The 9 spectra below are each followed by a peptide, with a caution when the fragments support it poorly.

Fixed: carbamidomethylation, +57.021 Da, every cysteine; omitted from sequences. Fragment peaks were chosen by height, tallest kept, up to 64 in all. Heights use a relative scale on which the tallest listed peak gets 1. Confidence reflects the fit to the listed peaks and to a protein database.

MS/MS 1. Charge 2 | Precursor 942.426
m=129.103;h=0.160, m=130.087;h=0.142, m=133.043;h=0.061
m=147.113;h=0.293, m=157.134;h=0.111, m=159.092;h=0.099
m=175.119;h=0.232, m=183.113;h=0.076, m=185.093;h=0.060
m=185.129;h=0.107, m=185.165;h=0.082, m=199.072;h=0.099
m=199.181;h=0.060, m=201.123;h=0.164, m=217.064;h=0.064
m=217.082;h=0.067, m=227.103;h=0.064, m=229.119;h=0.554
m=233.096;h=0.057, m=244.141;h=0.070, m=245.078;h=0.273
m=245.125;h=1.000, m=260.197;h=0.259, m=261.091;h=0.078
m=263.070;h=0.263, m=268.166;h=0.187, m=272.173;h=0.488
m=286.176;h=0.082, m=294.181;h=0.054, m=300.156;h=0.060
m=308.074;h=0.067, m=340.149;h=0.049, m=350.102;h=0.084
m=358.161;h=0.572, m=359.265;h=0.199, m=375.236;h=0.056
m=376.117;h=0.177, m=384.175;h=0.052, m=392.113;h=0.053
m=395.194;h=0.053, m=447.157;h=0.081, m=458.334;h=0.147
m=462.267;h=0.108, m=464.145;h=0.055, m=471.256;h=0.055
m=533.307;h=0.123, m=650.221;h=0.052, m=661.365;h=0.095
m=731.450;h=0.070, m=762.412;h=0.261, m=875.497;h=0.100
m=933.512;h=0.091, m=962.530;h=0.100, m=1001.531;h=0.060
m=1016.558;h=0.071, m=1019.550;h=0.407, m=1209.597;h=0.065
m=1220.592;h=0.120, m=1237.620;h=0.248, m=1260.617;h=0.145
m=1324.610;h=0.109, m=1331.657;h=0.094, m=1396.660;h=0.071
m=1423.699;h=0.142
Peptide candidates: none found
Neutral mass: 1882.837 Da

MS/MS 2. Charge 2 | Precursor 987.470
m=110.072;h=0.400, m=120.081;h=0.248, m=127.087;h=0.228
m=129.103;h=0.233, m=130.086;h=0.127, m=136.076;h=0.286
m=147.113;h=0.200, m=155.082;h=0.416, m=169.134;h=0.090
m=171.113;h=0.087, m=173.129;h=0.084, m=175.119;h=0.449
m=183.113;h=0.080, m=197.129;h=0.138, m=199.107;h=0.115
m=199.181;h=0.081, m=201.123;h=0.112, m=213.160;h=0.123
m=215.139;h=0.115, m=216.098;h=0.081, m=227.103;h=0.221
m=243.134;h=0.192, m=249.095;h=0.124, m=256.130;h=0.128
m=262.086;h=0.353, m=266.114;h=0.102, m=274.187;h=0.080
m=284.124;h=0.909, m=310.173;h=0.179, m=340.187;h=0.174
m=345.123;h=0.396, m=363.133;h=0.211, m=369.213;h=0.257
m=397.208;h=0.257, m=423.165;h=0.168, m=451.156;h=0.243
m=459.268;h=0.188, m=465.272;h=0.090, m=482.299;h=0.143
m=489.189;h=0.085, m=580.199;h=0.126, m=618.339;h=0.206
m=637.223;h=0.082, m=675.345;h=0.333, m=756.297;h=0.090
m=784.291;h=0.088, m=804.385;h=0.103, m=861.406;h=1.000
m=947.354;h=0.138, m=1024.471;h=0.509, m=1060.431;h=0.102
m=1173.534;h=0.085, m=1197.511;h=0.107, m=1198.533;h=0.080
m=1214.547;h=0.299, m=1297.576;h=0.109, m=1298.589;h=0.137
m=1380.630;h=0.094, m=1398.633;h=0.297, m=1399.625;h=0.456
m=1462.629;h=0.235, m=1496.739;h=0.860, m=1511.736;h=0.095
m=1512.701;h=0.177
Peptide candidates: none found
Neutral mass: 1972.925 Da

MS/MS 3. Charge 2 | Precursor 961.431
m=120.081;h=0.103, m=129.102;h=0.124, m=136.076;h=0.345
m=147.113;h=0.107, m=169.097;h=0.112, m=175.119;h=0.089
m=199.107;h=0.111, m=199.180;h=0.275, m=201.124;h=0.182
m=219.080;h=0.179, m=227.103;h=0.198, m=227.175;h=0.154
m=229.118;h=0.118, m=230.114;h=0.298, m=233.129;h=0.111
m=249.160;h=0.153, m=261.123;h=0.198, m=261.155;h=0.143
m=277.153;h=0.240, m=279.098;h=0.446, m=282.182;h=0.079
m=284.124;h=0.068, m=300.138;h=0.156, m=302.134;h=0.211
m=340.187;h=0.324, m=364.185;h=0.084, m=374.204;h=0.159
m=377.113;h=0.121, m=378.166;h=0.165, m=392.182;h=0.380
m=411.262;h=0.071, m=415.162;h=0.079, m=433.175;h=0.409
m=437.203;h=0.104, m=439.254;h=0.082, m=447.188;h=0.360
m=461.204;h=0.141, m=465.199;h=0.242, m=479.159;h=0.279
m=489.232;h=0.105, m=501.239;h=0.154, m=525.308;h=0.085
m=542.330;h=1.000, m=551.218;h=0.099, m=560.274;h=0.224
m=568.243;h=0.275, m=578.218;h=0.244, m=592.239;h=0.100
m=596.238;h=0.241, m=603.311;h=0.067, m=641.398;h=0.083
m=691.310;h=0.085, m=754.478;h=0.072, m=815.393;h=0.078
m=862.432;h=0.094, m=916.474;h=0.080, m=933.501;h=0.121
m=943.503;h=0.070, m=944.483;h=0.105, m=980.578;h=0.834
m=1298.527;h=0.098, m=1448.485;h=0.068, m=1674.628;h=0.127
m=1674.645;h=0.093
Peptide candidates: no peptide assigned
Neutral mass: 1920.847 Da

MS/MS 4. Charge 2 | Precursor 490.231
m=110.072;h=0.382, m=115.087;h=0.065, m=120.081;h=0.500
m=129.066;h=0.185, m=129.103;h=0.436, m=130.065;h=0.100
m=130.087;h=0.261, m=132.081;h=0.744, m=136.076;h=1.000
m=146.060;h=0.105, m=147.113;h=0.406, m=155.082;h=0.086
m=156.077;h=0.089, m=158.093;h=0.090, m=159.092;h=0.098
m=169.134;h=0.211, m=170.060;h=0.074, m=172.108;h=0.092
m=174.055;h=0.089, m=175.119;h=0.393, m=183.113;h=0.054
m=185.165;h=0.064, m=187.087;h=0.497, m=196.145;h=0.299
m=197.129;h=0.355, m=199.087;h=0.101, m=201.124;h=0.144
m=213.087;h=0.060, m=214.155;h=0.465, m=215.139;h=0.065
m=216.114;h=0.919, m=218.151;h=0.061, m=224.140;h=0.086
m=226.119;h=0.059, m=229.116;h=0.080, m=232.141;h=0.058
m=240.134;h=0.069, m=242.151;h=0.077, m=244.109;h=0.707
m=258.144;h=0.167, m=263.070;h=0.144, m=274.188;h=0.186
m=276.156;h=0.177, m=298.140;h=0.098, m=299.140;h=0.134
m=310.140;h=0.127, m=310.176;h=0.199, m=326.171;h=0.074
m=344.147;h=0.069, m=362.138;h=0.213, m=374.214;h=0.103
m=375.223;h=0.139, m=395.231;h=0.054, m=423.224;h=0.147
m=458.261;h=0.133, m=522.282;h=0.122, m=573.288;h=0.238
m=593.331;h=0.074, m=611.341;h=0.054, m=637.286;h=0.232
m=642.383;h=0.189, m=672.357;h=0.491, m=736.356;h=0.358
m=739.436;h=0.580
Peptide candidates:
1) GWVDM(ox)VEK, probability 0.90
Modified residues: oxidation on M5; Chemical formula: C43H66N10O14S; Calculated monoisotopic mass: 978.4481 Da; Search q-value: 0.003; Neutral mass: 978.447 Da
Peak labels: y1-H2O = 129.103; y1-NH3 = 130.087; y1 = 147.113; immonium W = 159.092; a2 = 216.114; b2 = 244.109; y2-H2O = 258.144; y2 = 276.156; y5-H2O++ = 310.140; internal-VDM(ox) = 362.138; y3 = 375.223; y4-CH4SO = 458.261; y5-CH4SO = 573.288; y5 = 637.286; y6-CH4SO = 672.357; y6 = 736.356

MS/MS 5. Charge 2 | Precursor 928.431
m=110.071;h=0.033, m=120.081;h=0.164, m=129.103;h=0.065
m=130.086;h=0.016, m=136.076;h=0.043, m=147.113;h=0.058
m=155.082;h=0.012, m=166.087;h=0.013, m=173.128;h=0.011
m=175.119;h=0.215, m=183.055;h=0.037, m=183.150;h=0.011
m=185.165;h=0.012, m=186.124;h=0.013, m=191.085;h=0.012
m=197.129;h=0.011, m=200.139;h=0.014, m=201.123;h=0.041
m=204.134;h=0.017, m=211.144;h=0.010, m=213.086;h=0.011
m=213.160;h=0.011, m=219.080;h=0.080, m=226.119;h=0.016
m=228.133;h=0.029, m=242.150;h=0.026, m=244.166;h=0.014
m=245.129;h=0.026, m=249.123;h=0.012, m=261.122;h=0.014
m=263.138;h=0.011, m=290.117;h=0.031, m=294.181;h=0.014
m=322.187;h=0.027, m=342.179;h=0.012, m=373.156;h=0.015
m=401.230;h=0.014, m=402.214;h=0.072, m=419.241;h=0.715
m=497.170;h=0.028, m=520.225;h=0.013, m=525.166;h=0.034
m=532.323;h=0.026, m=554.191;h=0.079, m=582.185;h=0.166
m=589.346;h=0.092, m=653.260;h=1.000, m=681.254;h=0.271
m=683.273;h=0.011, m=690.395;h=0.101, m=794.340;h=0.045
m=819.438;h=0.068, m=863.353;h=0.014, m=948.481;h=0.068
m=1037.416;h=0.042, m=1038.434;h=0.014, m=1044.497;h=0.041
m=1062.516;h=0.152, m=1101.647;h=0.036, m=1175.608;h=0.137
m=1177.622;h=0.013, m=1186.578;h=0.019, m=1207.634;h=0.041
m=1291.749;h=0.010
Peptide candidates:
1) TGM(ox)M(ox)DLLNWDDTKVGK, probability 0.75
Neutral mass: 1854.847 Da
Peak labels: y1-H2O = 129.103; y1-NH3 = 130.086; y1 = 147.113; y2-H2O = 186.124; y2 = 204.134; a6 = 653.260; b6 = 681.254; b7 = 794.340; y8 = 948.481; y9-H2O = 1044.497; y9 = 1062.516; y10 = 1175.608

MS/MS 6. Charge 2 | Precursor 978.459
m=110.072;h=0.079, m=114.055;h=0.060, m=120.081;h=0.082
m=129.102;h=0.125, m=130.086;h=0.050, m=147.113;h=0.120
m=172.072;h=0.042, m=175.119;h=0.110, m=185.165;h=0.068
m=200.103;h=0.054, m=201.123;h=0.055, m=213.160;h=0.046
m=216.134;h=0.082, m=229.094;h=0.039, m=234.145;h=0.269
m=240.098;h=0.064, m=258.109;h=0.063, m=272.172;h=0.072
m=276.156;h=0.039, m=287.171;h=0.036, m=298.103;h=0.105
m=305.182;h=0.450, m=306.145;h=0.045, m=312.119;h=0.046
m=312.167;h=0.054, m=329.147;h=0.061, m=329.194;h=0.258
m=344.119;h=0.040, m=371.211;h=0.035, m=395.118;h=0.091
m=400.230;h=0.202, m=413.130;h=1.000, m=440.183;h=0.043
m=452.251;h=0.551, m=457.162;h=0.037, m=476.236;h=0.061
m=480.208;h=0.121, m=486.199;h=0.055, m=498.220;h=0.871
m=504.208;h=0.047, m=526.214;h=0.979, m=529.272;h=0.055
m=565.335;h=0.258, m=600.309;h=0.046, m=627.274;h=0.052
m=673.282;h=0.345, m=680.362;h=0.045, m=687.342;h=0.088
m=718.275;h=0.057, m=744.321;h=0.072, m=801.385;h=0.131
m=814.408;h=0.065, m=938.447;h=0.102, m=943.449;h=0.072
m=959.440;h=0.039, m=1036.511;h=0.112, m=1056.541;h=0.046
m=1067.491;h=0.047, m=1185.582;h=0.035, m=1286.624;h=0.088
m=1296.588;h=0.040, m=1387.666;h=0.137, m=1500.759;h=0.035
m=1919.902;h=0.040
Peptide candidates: unknown
Neutral mass: 1954.903 Da

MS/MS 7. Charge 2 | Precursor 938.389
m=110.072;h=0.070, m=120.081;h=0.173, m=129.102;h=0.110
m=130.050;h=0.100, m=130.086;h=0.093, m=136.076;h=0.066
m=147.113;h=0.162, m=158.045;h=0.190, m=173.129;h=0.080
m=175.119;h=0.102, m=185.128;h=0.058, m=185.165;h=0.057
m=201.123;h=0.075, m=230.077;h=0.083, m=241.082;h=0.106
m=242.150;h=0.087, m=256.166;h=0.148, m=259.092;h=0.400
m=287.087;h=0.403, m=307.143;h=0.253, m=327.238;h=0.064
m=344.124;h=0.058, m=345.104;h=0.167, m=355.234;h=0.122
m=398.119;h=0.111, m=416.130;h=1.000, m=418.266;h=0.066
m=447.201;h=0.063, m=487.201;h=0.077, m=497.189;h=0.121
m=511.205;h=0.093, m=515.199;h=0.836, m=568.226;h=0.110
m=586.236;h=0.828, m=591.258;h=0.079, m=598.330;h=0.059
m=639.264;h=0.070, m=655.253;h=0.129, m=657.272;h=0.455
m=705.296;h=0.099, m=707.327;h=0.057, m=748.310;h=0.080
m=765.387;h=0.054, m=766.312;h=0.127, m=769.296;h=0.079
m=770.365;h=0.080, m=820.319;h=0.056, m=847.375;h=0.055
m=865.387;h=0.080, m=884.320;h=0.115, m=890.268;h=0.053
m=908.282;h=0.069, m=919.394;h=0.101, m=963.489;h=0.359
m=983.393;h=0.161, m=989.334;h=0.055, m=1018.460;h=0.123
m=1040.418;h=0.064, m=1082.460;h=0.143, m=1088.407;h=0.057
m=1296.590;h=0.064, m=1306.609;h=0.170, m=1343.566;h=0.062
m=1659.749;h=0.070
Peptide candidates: none found
Neutral mass: 1874.763 Da

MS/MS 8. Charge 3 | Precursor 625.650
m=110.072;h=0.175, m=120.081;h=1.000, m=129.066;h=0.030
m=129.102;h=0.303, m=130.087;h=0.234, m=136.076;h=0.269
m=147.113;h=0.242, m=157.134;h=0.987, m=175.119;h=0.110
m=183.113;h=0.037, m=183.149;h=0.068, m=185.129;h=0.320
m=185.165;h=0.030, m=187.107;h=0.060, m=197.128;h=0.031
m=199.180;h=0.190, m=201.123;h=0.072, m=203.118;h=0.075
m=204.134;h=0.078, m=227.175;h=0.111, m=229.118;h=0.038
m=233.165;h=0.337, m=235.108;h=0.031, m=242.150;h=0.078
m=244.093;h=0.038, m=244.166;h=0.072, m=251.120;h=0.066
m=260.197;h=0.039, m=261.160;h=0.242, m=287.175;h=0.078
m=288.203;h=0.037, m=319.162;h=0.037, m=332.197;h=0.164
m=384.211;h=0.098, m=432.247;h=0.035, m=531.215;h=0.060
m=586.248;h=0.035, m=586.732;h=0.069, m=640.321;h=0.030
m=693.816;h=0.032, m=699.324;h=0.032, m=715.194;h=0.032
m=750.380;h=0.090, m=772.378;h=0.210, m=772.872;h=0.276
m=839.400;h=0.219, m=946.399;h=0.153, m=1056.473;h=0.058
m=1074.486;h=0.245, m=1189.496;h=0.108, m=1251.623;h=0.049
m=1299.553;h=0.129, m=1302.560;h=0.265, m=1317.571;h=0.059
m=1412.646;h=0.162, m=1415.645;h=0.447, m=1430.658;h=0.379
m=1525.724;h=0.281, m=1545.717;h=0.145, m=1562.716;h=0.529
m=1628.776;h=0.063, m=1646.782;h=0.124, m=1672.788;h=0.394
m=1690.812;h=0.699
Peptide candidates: none found
Neutral mass: 1873.928 Da

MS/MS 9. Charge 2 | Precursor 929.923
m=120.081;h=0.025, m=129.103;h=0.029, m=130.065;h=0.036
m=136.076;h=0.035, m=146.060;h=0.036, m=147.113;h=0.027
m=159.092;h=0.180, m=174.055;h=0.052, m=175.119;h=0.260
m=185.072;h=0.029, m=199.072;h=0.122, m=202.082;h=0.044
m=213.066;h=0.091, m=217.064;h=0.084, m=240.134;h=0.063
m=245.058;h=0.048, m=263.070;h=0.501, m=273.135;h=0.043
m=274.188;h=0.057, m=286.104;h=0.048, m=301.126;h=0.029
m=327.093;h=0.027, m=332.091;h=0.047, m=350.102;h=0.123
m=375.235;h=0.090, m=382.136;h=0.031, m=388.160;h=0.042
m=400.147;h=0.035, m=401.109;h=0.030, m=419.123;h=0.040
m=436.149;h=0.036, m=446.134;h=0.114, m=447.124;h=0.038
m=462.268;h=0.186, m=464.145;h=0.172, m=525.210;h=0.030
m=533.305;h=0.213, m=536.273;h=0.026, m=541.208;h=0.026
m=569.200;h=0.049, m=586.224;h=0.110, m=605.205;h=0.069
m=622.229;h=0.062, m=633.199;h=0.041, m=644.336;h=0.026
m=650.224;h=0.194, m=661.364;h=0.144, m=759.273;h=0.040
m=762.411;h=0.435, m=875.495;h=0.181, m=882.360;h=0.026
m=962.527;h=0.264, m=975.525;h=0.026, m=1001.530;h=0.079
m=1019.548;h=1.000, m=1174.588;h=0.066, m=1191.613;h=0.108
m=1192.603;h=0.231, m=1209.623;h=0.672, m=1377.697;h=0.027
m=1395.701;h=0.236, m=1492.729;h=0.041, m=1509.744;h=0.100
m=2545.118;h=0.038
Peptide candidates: not identified
Neutral mass: 1857.831 Da

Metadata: Species in the dataset: Spodoptera frugiperda and Trichoplusia ni. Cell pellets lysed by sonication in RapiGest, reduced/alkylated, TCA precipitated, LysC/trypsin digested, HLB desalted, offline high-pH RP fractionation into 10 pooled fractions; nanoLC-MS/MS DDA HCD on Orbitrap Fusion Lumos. Peptides were produced with trypsin as the protease. Multiply charged fragments may be listed at their singly charged m/z, since the data were charge-deconvoluted.